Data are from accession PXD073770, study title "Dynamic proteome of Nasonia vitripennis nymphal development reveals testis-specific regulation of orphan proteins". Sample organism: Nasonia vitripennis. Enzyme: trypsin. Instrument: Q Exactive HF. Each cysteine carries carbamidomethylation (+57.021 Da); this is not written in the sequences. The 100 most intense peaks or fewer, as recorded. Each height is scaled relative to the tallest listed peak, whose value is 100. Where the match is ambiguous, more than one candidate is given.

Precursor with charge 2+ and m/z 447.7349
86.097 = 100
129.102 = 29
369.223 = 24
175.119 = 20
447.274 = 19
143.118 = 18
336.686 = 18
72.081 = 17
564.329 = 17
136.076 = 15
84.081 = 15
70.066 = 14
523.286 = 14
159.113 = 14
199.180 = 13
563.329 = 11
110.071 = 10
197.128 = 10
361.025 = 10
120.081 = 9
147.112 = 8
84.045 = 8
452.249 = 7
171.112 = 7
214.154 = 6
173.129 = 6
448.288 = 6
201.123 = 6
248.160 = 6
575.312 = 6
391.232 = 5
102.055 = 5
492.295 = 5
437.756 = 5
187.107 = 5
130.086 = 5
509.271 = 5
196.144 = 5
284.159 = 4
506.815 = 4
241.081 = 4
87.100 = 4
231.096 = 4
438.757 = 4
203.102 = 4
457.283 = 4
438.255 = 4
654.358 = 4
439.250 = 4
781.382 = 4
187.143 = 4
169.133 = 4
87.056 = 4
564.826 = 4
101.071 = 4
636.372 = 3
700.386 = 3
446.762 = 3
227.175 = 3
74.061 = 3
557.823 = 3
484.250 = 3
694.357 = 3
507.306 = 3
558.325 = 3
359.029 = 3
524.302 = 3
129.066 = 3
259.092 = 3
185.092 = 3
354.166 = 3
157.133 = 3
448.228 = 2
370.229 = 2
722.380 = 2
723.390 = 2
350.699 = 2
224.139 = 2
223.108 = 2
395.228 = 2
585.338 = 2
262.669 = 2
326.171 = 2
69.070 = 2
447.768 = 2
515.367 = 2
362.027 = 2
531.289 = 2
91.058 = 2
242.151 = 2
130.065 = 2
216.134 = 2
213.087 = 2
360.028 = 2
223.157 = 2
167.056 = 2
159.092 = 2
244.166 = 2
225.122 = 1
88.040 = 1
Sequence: EEIAGFTK, 0.90
PTMs: none
Error: +6.5 ppm
Explained intensity: 35%
Bonds covered: 6 of 7
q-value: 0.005
Organism: Nasonia vitripennis
Measured neutral mass: 893.455 Da
Marked peaks: y1 at 147.112 | y2 at 248.160 | y3 at 395.228 | y4 at 452.249 | y5 at 523.286 | y6 at 636.372 | b2 at 259.092 | y1-H2O at 129.102 | y1-NH3 at 130.086 | b2-H2O at 241.081 | b3-H2O at 354.166 | a1 at 102.055 | a2 at 231.096 | internal IAG at 242.151 | imm T at 74.061 | imm E-H2O at 84.045 | imm K-NH3 at 84.081 | imm L/I at 86.097 | imm F at 120.081 | imm L/I iso1 at 87.100